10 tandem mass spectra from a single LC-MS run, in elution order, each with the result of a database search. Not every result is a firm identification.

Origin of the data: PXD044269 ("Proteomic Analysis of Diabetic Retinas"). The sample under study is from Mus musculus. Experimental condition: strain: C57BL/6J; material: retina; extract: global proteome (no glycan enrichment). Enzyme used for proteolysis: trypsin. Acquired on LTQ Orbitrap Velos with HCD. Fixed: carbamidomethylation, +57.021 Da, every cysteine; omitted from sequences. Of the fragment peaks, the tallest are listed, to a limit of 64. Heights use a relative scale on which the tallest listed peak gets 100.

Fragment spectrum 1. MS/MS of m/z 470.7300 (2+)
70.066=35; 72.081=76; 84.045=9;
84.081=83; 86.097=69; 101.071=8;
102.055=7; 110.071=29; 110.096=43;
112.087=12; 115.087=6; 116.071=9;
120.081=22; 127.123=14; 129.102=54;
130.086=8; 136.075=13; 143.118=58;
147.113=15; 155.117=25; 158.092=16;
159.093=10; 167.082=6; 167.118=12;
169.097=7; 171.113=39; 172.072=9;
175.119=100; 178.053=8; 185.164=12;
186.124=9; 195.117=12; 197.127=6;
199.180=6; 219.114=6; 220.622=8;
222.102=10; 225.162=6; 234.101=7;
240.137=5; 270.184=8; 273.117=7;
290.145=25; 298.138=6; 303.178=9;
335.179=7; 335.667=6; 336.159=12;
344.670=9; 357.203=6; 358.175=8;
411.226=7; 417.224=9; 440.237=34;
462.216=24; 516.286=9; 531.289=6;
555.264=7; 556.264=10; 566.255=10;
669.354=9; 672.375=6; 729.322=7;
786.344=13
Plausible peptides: {"(+26.02)-KGYFEDR": "90%"}
Modifications: an acetaldehyde adduct on the N-terminus
Mass error: +0.4 ppm
Bonds covered: 5 of 6
Observed mass: 939.445 Da
What each peak is:
- Imm-E-H2O, 84.045
- Imm-K-NH3, 84.081
- Imm-E, 102.055
- Imm-R-NH3, 112.087
- Imm-F, 120.081
- a(1), 127.123
- Imm-Y, 136.075
- b(1), 155.117
- y(1)-NH3, 158.092
- y(1), 175.119
- y(2)-NH3, 273.117
- y(2), 290.145
- b(3)-NH3, 358.175
- parent-NH3^2+, 462.216
- y(4), 566.255
- y(5), 729.322
- y(6), 786.344

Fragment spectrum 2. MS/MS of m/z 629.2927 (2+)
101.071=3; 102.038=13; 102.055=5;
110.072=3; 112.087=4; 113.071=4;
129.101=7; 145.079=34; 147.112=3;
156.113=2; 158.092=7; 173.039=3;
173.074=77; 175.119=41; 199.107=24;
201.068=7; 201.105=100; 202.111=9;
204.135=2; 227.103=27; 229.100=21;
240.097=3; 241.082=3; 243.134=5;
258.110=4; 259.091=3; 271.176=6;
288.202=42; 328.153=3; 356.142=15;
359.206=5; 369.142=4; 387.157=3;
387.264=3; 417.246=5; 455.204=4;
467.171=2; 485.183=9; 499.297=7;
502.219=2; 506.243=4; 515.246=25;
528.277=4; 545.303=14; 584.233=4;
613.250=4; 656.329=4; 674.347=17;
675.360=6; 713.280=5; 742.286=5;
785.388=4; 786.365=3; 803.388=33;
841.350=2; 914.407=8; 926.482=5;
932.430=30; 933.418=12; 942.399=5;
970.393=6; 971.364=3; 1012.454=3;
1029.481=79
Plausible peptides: no confident match
Observed mass: 1256.571 Da

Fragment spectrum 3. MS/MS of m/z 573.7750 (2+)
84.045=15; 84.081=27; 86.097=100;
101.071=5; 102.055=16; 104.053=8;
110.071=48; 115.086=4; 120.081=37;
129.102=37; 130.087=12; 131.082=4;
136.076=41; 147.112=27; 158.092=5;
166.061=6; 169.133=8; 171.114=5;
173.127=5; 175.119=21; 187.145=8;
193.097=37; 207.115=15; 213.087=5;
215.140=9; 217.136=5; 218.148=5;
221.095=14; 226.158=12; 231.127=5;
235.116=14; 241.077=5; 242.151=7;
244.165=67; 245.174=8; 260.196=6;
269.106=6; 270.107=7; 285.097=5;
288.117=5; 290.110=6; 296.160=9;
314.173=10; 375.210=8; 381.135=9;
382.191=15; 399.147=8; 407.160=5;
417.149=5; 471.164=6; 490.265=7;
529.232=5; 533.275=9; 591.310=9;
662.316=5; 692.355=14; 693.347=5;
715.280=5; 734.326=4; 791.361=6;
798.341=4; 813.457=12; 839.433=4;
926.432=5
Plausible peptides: {"GYSFTTTAE(+14.02)R": "70%"}
Observed mass: 1145.535 Da
What each peak is:
- Imm-F, 120.081
- Imm-Y, 136.076
- y(1)-NH3, 158.092
- y(1), 175.119
- a(2), 193.097
- b(2), 221.095
- b(3)-H2O, 290.110
- y(5)^2+, 296.160
- y(4), 490.265
- y(5), 591.310
- y(6), 692.355
- y(7), 839.433

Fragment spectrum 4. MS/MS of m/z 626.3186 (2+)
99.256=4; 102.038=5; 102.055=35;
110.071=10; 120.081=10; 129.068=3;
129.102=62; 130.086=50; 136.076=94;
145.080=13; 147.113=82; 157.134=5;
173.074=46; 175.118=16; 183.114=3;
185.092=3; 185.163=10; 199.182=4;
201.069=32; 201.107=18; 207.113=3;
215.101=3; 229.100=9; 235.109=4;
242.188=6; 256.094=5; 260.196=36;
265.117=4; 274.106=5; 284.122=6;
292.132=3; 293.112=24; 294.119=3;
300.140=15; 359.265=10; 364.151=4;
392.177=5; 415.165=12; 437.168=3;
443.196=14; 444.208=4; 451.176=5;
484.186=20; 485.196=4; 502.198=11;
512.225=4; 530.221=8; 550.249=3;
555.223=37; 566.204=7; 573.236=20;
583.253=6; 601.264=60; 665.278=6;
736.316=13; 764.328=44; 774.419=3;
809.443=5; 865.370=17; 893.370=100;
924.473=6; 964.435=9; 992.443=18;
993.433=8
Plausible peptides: {"M(+15.99)VVD(-18.01)SAYEVIK": "40%"}
Observed mass: 1250.623 Da
What each peak is:
- Imm-E, 102.055
- y(1)-H2O, 129.102
- y(1)-NH3, 130.086
- Imm-Y, 136.076
- y(1), 147.113
- b(2)-CH4SO, 183.114
- AY-CO internal, 207.113
- b(2)-H2O, 229.100
- AY internal, 235.109
- y(2)-H2O, 242.188
- D(-18.01)SA internal, 256.094
- y(2), 260.196
- YE-CO internal, 265.117
- VD(-18.01)S internal, 284.122
- YE internal, 293.112
- y(3), 359.265
- AYE internal, 364.151
- b(4), 443.196
- b(6)-H2O, 583.253
- b(6), 601.264
- b(7), 764.328
- y(7), 809.443
- a(8), 865.370
- b(8), 893.370
- b(9), 992.443

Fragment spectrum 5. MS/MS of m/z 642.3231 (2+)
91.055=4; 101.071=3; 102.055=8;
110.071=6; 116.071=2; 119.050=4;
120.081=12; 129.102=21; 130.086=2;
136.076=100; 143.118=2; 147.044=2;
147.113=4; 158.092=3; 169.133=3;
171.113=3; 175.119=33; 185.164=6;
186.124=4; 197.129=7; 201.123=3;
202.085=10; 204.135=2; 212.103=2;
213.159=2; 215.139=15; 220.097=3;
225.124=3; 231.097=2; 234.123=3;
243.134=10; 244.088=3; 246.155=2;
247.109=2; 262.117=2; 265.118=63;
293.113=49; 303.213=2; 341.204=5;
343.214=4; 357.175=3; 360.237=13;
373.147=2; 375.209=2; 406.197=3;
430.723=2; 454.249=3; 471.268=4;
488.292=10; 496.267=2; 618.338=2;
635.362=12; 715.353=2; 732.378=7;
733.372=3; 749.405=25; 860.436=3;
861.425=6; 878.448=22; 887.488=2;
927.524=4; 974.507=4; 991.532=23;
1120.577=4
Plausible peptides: {"YELENFQGKR": "99%"}
Modifications: none
Mass error: +0.8 ppm
Bonds covered: 9 of 9
From protein: Beta-crystallin B3 (Crybb3, Q9JJU9)
Residues: 29-38
Observed mass: 1282.632 Da
What each peak is:
- Imm-Q, 101.071
- Imm-E, 102.055
- Imm-F, 120.081
- Imm-Y, 136.076
- y(1)-NH3, 158.092
- y(1), 175.119
- GK internal, 186.124
- EL-CO internal, 215.139
- EL-H2O internal, 225.124
- NF-CO internal, 234.123
- EL internal, 243.134
- NF internal, 262.117
- a(2), 265.118
- b(2), 293.113
- y(2), 303.213
- LEN internal, 357.175
- y(3), 360.237
- y(6)^2+, 375.209
- b(3), 406.197
- y(7)-H2O^2+, 430.723
- y(4)-NH3, 471.268
- y(4), 488.292
- y(8)^2+, 496.267
- y(5)-NH3, 618.338
- y(5), 635.362
- y(6)-NH3, 732.378
- y(6), 749.405
- y(7)-H2O, 860.436
- y(7)-NH3, 861.425
- y(7), 878.448
- y(8)-NH3, 974.507
- y(8), 991.532
- y(9), 1120.577

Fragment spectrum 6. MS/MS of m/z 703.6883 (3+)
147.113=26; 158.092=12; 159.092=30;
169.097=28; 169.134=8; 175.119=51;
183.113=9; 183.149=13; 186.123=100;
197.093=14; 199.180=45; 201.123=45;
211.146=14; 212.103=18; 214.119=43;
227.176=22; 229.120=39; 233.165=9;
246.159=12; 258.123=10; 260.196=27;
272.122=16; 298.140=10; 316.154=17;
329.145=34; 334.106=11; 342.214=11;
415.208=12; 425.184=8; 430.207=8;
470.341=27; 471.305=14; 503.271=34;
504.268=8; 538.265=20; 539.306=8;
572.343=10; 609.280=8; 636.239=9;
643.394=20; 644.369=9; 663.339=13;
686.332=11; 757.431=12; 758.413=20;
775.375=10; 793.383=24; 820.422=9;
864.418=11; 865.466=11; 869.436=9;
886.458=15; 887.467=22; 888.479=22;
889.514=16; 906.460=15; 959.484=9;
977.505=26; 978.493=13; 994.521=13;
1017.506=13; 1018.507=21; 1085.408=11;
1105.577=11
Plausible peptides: {"NVDLLSDMVQEHDE(+14.02)PILK": "35%"}
Observed mass: 2108.043 Da
What each peak is:
- y(1), 147.113
- a(2), 186.123
- b(2)-NH3, 197.093
- b(2), 214.119
- y(2), 260.196
- b(3), 329.145
- SDM internal, 334.106
- y(8), 994.521

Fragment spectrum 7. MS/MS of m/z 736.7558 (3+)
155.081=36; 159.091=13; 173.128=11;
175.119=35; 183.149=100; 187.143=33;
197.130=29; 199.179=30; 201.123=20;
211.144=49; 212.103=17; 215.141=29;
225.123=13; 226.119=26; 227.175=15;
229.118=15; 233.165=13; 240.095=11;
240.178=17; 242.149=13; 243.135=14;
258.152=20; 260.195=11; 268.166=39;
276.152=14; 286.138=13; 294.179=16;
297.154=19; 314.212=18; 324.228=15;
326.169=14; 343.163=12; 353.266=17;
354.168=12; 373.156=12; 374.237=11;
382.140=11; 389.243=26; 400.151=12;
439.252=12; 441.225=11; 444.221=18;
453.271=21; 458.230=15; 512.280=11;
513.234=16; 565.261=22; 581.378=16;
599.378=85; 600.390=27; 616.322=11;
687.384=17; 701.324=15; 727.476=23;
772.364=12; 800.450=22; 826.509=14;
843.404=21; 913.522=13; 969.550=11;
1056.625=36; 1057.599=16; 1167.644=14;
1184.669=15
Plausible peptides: {"IGPILDNSTLQSE(+14.02)VKPILEK": "40%"}
Observed mass: 2207.246 Da
What each peak is:
- b(3), 268.166
- y(2), 276.152
- PIL internal, 324.228
- LDN internal, 343.163
- y(3), 389.243
- PILD internal, 439.252
- PILE internal, 453.271
- y(5), 599.378
- y(6), 727.476
- y(14)^2+, 800.450
- y(9), 1056.625
- y(10)-NH3, 1167.644
- y(10), 1184.669

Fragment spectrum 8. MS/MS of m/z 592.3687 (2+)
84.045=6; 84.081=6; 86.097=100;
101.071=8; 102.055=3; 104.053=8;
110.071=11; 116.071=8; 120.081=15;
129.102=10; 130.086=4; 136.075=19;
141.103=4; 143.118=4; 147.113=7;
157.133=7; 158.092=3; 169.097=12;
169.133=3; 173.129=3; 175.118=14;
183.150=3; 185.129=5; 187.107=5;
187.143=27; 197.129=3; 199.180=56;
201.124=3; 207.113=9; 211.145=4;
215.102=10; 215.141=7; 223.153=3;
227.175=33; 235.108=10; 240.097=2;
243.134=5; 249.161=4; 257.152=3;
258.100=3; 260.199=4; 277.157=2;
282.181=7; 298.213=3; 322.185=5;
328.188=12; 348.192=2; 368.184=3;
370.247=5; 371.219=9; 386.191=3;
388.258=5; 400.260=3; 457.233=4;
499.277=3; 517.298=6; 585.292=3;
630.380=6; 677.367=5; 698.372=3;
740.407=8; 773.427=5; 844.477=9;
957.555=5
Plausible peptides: {"ILLAE(+14.02)LEQLK": "90%"}
Modifications: methylation on E5
Mass error: +0.4 ppm
Bonds covered: 7 of 9
From protein: Vimentin (Vim, P20152)
Residues: 130-139
Observed mass: 1182.723 Da
What each peak is:
- Imm-E-H2O, 84.045
- Imm-K-NH3, 84.081
- Imm-L/I, 86.097
- Imm-Q, 101.071
- Imm-E, 102.055
- y(1)-H2O, 129.102
- y(1)-NH3, 130.086
- y(1), 147.113
- LA-CO internal, 157.133
- LA internal, 185.129
- AE(+14.02)-CO internal, 187.107
- a(2), 199.180
- AE(+14.02) internal, 215.102
- LE-CO internal, 215.141
- b(2), 227.175
- LE internal, 243.134
- y(2), 260.199
- LLA internal, 298.213
- LAE(+14.02) internal, 328.188
- E(+14.02)LE-H2O internal, 368.184
- y(3)-H2O, 370.247
- E(+14.02)LE internal, 386.191
- y(3), 388.258
- y(4), 517.298
- y(5), 630.380
- y(7), 844.477
- y(8), 957.555

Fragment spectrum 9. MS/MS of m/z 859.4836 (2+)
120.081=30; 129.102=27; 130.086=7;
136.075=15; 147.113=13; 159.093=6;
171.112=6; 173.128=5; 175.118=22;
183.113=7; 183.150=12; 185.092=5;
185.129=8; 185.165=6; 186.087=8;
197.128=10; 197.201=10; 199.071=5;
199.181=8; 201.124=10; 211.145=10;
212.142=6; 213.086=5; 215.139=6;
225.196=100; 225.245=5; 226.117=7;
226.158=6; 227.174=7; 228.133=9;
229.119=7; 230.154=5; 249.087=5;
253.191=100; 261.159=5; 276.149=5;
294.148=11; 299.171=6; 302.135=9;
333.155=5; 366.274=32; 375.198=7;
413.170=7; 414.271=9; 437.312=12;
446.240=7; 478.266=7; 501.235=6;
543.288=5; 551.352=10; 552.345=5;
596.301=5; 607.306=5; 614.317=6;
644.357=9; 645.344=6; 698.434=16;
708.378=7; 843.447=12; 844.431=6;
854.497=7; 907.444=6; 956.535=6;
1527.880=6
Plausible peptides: {"(+26.02)-ILLANFLAQTEALM(+15.99)K": "90%"}
Modifications: an acetaldehyde adduct on the N-terminus and oxidation on M14
Mass error: +2.5 ppm
Bonds covered: 10 of 14
Observed mass: 1716.953 Da
What each peak is:
- Imm-F, 120.081
- y(1)-H2O, 129.102
- y(1)-NH3, 130.086
- y(1), 147.113
- LA internal, 185.129
- AN internal, 186.087
- LL-CO internal, 199.181
- a(2), 225.196
- LL internal, 227.174
- b(2), 253.191
- FL internal, 261.159
- y(2), 294.148
- LAN internal, 299.171
- TEA internal, 302.135
- ANF internal, 333.155
- b(3), 366.274
- y(4)-CH4SO, 414.271
- b(4), 437.312
- LANF internal, 446.240
- y(4), 478.266
- b(5), 551.352
- y(5), 607.306
- y(6)-CH4SO, 644.357
- b(6), 698.434
- y(8), 907.444
- y(9)-CH4SO, 956.535

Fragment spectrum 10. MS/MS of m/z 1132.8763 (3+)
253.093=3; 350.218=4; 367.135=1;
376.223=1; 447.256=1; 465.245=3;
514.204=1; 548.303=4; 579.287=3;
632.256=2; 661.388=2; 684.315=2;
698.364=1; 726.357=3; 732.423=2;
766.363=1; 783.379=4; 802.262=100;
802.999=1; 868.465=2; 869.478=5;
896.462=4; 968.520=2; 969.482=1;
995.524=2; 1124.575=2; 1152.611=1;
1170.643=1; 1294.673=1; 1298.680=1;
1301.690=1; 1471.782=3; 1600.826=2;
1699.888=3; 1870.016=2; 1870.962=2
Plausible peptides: {"LGEEDEQGWCRGRLDSGQLGLYPANYVEAI at M+1": "55%"}
Observed mass: 3395.607 Da (M+1 peak)
What each peak is:
- y(10), 1152.611